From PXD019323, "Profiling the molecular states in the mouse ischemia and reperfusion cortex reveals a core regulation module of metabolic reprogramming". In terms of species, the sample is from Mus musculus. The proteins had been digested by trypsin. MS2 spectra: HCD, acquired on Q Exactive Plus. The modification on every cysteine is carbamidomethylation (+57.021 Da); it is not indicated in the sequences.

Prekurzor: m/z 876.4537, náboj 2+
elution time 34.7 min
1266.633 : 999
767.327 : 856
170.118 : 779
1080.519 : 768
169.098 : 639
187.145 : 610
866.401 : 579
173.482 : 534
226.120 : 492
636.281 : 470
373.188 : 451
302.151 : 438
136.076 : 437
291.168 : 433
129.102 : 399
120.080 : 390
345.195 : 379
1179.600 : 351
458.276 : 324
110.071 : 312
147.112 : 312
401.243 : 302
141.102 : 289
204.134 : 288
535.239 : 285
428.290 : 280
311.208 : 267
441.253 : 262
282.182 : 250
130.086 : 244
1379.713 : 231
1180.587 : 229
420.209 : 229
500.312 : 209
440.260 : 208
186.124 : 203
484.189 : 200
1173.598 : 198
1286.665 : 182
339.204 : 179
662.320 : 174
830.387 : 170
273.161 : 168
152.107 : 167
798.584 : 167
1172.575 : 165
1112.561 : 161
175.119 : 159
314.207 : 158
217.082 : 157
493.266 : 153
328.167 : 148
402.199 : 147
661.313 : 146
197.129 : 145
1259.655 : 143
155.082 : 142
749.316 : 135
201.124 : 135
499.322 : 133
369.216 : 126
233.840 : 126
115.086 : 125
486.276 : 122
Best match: FGPALSVK[+86.0368]VMTDESGK
P(correct): 90%
Molecular formula: C77H126N18O26S
Monoisotopic mass: 1750.8811 Da
Precursor mass error: +6.7 ppm
Backbone bonds with an ion: 13 of 15
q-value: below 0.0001
Measured neutral mass: 1750.893 Da
Residues whose order the peaks leave open: F1-P3
Peak assignments: y11 1266.63, y7 767.33, y9 1080.52, int PA 169.10, y8 866.40, int GPA 226.12, y6 636.28, b4 373.19, b3 302.15, y3 291.17, y1-H2O 129.10, immonium F 120.08, a4 345.20, y10 1179.60, a5 458.28, y1 147.11, int SVK[+86.0368] 401.24, int PA-CO 141.10, y2 204.13, y5 535.24, int PAL 282.18, y1-NH3 130.09, y12 1379.71, y4 420.21, int SVK[+86.0368]V 500.31, y2-H2O 186.12, int GPAL 339.20, y3-H2O 273.16, int VK[+86.0368] 314.21, int TD 217.08, y4-H2O 402.20, int GP 155.08, y7-H2O 749.32, int LS 201.12, int PALS 369.22, b5 486.28